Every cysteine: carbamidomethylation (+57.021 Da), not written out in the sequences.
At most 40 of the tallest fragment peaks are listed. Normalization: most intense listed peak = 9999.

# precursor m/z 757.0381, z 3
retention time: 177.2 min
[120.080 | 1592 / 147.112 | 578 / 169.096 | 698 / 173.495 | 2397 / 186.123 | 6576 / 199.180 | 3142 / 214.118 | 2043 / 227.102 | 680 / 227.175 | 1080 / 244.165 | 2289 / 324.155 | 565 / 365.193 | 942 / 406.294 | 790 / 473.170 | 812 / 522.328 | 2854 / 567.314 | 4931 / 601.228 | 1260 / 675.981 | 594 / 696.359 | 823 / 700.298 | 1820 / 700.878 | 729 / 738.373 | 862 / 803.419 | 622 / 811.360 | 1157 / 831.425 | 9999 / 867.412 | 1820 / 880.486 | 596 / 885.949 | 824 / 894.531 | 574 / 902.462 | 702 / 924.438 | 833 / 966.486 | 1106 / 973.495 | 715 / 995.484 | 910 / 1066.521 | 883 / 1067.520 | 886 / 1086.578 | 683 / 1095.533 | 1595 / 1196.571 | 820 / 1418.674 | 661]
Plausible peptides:
1. LIPEMDQVFTEVEM[Oxidation]TTLEK, high, 90%
Mods: oxidation on M14 | Chemical formula: C99H161N21O35S2 | Monoisotopic mass: 2268.0905 Da | Mass error: +0.9 ppm | Backbone bonds with an ion: 7 of 18 | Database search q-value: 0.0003 | Protein match: Hypoxia up-regulated protein 1 (Hyou1, Q9JKR6) | Location: 841-859 | Observed mass: 2268.092 Da | Residues whose order the peaks leave open: P3-F9, M14-E18
Annotation: y1 147.112, y6 738.373, y7 867.412, y8 966.486, y9 1095.533, y10 1196.571, b2 227.175, y7-CH4SO 803.419, a2 199.180, immonium F 120.080

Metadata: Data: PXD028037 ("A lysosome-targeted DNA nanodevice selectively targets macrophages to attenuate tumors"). The sample material stems from Mus musculus. Enzyme used for proteolysis: trypsin. Instrument = Orbitrap Fusion Lumos; fragmentation = HCD.